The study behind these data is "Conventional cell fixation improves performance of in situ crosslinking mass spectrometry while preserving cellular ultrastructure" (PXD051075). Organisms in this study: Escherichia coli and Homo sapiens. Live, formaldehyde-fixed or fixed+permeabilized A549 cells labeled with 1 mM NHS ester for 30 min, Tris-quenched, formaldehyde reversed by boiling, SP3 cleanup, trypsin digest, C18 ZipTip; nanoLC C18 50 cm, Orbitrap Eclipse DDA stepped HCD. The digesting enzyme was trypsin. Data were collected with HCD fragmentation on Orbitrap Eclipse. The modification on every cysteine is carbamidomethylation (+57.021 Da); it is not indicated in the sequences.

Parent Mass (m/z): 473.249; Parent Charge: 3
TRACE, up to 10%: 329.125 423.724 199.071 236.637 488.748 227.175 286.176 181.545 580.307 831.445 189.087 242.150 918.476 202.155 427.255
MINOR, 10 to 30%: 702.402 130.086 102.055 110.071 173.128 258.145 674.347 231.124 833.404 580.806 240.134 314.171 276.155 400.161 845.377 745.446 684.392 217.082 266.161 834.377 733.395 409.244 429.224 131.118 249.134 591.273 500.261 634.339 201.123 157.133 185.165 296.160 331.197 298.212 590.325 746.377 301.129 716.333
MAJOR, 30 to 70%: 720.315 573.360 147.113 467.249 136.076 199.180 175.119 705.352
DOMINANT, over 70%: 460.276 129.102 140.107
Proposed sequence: KHYASEEIK(prop)EK
Confidence in the match: high
Other contenders: none close
Chemical formula: C63H100N16O21; Intensity explained: 47%; Bonds covered: 9 of 10; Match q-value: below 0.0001; Source protein: Spectrin beta chain, non-erythrocytic 1 (SPTBN1, Q01082); Location: 1981-1991; Precursor neutral mass: 1416.725 Da; Residues the ladder does not order: K1-H2
Peak labels: 460.276 y3; 129.102 y1-H2O; 573.360 y4; 147.113 y1; 467.249 precursor-H2O³⁺; 136.076 imm Y; 702.402 y5; 130.086 y1-NH3; 102.055 imm E; 110.071 imm H; 258.145 y2-H2O; 276.155 y2; 845.377 b7; 684.392 y5-H2O; 266.161 b2; 409.244 int EIK(prop)-H2O; 429.224 b3; 249.134 b2-NH3; 500.261 b4; 716.333 b6; 831.445 y6; 918.476 y7; 427.255 int EIK(prop)